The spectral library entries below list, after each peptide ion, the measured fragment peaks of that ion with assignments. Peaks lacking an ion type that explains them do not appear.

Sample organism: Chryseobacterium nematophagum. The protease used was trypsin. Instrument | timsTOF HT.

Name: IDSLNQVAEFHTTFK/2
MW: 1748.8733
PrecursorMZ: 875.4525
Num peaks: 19
298.136 12 b3-H2O
316.148 14 b3
496.279 17 y4
633.336 23 y5
654.311 15 b6-NH3
661.329 18 y11²⁺
671.337 17 b6
752.383 18 b7-H2O
761.397 31 y13²⁺
770.402 26 b7
780.408 42 y6
818.901 12 y14²⁺
909.443 42 y7
980.479 100 y8
1079.554 15 y9
1189.578 12 y10-H2O
1207.612 19 y10
1321.634 15 y11
1434.724 17 y12
Estimated probability: 0.99

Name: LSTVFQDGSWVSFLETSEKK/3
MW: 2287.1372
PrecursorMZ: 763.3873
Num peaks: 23
284.159 30 b3-H2O
404.256 9 y3
530.294 8 b5-H2O
592.328 26 y5
677.363 13 y11²⁺
834.457 23 y7
918.435 18 b9-NH3
935.962 10 y16-NH3²⁺
944.462 60 y16²⁺
981.531 28 y8
993.997 16 y17²⁺
1068.561 60 y9
1167.628 11 y10
1440.732 39 y12
1497.760 42 y13
1612.796 60 y14
1722.829 83 y15-H2O
1740.843 100 y15
1869.914 19 y16-H2O
1969.965 8 y17-NH3
2070.014 20 y18-H2O
2088.031 70 y18
2157.031 13 y19-H2O
Estimated probability: 0.99

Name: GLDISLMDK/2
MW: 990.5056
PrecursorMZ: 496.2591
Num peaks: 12
262.140 10 y2
286.140 4 b3
353.696 4 y6²⁺
393.178 17 y3
468.248 5 b5-H2O
487.249 3 parent-H2O²⁺
487.754 4 parent-NH3²⁺
506.264 16 y4
593.297 36 y5
706.383 49 y6
803.402 6 y7-H2O
821.410 100 y7
Estimated probability: 0.99

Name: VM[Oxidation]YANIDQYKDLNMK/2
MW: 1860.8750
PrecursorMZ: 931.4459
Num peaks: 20
247.107 2 b2
392.195 4 y3
410.169 2 b3
481.211 2 b4
505.284 3 y4
595.252 2 b5
620.308 4 y5
708.333 5 b6
748.392 2 y6
808.395 5 y13²⁺
823.357 2 b7
911.481 2 y7
1039.542 2 y8
1114.492 1 b9
1154.550 8 y9
1452.701 2 b12-H2O
1452.720 3 y12
1615.784 9 y13
1762.812 5 y14
1861.890 100 parent
Estimated probability: 0.99